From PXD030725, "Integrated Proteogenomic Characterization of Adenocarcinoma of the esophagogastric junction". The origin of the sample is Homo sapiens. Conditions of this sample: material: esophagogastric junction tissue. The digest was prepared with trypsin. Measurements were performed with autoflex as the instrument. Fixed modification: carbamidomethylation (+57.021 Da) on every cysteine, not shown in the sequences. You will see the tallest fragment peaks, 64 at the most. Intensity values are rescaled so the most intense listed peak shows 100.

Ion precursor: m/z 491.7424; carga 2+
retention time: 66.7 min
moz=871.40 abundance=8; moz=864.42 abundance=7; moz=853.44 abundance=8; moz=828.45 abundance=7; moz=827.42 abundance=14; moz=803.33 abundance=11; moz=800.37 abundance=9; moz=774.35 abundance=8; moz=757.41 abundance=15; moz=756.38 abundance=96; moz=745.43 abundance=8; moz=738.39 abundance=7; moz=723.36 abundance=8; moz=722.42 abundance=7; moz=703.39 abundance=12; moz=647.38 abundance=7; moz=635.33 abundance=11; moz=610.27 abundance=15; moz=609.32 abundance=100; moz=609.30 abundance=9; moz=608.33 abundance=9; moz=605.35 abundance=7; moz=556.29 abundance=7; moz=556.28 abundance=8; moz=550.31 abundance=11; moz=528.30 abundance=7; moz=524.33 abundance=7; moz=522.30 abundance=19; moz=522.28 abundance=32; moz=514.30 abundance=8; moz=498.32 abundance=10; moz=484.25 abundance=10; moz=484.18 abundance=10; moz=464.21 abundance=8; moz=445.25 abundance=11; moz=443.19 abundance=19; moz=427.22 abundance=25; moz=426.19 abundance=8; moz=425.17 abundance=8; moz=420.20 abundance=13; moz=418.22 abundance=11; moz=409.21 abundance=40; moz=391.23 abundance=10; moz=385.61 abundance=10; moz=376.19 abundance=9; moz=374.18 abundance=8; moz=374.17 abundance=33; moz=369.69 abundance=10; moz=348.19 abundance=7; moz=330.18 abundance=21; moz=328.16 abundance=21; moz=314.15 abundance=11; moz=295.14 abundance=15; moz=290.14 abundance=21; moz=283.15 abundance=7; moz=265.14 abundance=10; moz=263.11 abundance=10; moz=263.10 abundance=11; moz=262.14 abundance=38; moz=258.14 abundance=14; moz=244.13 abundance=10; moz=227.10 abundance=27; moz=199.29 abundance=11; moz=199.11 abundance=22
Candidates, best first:
* (+26.02)-EAFSLFDK (highly likely)
Theoretical neutral mass: 981.4807 Da | Intensity explained: 42% | Bonds covered: 6 of 7 | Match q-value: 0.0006 | Neutral mass: 981.470 Da | Order not fixed by the main ion series: D7-K8
Peak labels:
262.14,y2
409.21,y3
522.30,y4
609.32,y5
756.38,y6
827.42,y7
227.10,b2
374.18,b3
244.13,y2-18
738.39,y6-18
369.69,y6-18(2+)
443.19,b4-18
556.28,b5-18
199.11,a2